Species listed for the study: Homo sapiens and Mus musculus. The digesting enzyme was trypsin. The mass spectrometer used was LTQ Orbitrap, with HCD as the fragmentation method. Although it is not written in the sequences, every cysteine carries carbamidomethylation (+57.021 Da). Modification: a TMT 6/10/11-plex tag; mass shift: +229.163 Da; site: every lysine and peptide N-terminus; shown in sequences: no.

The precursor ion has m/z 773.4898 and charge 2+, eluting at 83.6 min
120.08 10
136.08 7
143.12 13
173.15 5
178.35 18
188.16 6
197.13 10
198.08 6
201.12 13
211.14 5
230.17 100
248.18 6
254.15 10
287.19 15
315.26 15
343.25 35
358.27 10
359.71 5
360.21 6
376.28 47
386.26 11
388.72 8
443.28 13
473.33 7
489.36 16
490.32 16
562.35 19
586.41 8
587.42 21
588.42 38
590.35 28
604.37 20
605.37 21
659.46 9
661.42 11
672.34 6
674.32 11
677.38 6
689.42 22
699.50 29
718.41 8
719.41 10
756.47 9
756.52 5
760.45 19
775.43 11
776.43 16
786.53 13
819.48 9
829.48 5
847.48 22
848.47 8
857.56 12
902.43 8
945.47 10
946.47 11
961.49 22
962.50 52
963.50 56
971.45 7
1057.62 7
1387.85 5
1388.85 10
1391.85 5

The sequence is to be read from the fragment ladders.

Neutral mass 1544.965 Da (precursor m/z 773.4898, 2+).

y ions: C-terminus first, starting mass water plus a proton (19.018):
y1 376.28: +357.26 = K(+229.16)
y2 489.36: +113.08 = L/I
y4 699.50: +210.14 = a gap, perhaps L/I + P
y5 786.53: +87.03 = S
y6 857.56: +71.03 = A
Last y ion to MH+: 688.41 = an unread stretch

b ions, from the N-terminus, starting at a proton (1.007):
b1 287.19: +286.18 = G with the terminal +229.16
b2 386.26: +99.07 = V
b3 443.28: +57.02 = G
b4 590.35: +147.07 = F
b5 689.42: +99.07 = V
b6 760.45: +71.03 = A
b7 847.48: +87.03 = S
b9 1057.62: +210.14 = a gap, perhaps L/I + P
Subtracting water and the last b ion from MH+: 470.34 = a gap, perhaps K(+229.16) + L/I

That gives GVGFVAS[gap 210.14]LK; these steps do not settle the rest. Any L could be I.

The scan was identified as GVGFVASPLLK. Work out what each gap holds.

PL weighs 210.137, for the gap of 210.14.
The whole peptide comes to 1544.970 Da, against 1544.965 measured.

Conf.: 0.99
Peak identities:
  120.08 Imm-F
  230.17 cleaved tag
  287.19 b1+
  358.27 a2+
  376.28 y1+
  386.26 b2+
  443.28 b3+
  489.36 y2+
  562.35 a4+
  590.35 b4+
  661.42 a5+
  689.42 b5+
  699.50 y4+
  760.45 b6+
  786.53 y5+
  829.48 b7-H2O+
  847.48 b7+
  857.56 y6+
  1057.62 b9+